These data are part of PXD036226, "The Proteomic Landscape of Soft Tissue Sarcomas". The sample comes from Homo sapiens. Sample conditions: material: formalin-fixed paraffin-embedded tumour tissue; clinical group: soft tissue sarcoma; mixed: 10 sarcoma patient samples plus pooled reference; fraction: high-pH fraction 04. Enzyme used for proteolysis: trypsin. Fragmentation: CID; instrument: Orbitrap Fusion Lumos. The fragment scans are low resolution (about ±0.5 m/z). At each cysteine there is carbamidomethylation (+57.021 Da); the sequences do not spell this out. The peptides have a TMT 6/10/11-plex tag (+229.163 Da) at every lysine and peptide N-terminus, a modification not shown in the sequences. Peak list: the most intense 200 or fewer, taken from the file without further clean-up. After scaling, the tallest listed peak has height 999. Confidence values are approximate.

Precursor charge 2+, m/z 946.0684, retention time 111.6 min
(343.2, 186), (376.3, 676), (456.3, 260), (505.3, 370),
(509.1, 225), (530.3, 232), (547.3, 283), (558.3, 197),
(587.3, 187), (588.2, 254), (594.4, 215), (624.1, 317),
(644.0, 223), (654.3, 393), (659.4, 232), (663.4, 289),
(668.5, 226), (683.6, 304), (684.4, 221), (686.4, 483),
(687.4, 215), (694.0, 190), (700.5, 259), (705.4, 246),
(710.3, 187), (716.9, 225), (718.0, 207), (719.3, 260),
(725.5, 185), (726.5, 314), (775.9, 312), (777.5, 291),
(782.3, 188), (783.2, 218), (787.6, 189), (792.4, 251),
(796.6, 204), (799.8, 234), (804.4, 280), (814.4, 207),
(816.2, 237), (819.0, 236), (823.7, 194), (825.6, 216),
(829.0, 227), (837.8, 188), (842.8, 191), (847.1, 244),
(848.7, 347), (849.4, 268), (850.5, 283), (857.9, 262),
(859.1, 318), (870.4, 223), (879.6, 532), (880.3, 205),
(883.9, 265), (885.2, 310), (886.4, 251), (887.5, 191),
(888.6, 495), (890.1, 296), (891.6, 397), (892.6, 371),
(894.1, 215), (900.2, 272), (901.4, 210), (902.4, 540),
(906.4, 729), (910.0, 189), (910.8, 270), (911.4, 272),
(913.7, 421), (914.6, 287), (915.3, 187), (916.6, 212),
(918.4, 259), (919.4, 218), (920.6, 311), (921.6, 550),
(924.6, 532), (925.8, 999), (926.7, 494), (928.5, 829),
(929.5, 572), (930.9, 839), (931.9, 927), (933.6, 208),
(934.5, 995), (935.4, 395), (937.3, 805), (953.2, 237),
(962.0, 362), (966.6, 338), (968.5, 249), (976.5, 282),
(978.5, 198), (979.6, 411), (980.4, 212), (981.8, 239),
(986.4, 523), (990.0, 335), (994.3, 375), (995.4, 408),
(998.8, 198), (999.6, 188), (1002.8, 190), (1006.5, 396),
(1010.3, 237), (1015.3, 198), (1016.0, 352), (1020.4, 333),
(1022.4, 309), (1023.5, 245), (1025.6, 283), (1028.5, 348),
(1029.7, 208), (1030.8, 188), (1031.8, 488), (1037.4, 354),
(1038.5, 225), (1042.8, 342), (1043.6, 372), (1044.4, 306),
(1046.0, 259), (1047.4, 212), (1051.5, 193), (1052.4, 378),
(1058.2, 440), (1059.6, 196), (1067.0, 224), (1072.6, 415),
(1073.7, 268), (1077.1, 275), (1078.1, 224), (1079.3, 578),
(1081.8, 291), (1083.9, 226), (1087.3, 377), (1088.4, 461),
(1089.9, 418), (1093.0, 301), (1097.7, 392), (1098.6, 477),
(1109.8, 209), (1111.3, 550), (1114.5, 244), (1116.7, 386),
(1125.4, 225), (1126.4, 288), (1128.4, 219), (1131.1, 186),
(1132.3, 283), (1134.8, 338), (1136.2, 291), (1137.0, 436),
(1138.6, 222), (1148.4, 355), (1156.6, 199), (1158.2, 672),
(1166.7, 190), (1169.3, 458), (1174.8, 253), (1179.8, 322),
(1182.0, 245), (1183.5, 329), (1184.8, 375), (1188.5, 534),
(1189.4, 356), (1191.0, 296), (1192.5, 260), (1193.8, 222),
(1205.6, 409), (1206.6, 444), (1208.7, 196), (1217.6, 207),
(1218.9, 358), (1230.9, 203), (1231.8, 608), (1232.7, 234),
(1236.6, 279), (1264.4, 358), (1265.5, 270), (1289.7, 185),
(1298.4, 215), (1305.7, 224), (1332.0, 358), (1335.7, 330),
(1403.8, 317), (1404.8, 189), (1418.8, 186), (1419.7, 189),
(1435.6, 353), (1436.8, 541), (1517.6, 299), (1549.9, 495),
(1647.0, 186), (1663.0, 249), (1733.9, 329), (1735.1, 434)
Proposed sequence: LLTEYGVSVLVLEAR
Estimated probability: 90%
Other possibilities: none in contention
Modifications: only the fixed ones
Calculated mass: 1890.1029 Da
Mass error: +10.2 ppm
Share of listed intensity explained: 8%
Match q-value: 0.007
From protein: Amine oxidase [flavin-containing] A (MAOA, P21397)
Position in protein: 31-45
Species: Homo sapiens
Order taken from the database: T3-E4, V7-V9, L12-R15
Identified fragments:
- y5, 587.3
- y6, 700.5
- y10, 1042.8
- y11, 1205.6
- y13, 1435.6
- b1, 343.2
- b2, 456.3
- b4, 686.4
- b6, 906.4
- b11, 1403.8
- b4-18, 668.5
- p-18^2, 937.3
- b4 13C, 687.4
- b11 13C, 1404.8